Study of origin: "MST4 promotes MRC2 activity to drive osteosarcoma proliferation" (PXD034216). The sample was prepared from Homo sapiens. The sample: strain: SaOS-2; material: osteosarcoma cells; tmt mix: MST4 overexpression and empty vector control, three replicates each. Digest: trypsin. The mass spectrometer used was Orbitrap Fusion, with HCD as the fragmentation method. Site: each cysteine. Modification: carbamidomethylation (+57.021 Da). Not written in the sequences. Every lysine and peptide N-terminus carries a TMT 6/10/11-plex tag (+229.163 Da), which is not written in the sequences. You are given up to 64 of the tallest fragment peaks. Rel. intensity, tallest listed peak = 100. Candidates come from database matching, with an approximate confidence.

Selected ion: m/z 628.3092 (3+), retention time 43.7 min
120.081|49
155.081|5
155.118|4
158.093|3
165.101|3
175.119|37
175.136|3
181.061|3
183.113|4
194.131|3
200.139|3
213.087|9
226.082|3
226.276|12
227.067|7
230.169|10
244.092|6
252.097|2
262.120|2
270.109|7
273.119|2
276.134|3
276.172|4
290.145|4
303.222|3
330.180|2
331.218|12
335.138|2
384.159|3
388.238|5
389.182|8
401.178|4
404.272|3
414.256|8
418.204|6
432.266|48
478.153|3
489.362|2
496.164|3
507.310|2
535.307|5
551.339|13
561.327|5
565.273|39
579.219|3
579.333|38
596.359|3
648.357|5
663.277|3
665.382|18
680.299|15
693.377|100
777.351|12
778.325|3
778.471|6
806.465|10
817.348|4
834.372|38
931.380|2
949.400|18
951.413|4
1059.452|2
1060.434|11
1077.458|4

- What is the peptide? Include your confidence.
  TTFNIQDGPDFQDR, very strong

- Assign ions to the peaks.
  120.081 imm F
155.081 int. GP
158.093 y1-NH3
175.119 y1
213.087 int. PD
230.169 whole tag
244.092 int. QD
262.120 int. FN
270.109 int. DGP
273.119 y2-NH3
276.134 int. FQ
290.145 y2
303.222 a1
331.218 b1
389.182 y6 2+
401.178 y3-NH3
404.272 a2
414.256 b2-H2O
418.204 y3
432.266 b2
551.339 a3
561.327 b3-H2O
565.273 y4
579.333 b3
663.277 y5-NH3
665.382 a4
680.299 y5
693.377 b4
777.351 y6
806.465 b5
817.348 y7-NH3
834.372 y7
949.400 y8
1059.452 y9-H2O
1060.434 y9-NH3
1077.458 y9

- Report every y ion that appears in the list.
  y1, y2, y3, y4, y5, y6, y7, y8 and y9.

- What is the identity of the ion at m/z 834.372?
  The annotation at m/z 834.372 is y7, which stands for the last 7 residues (GPDFQDR), charge 1+.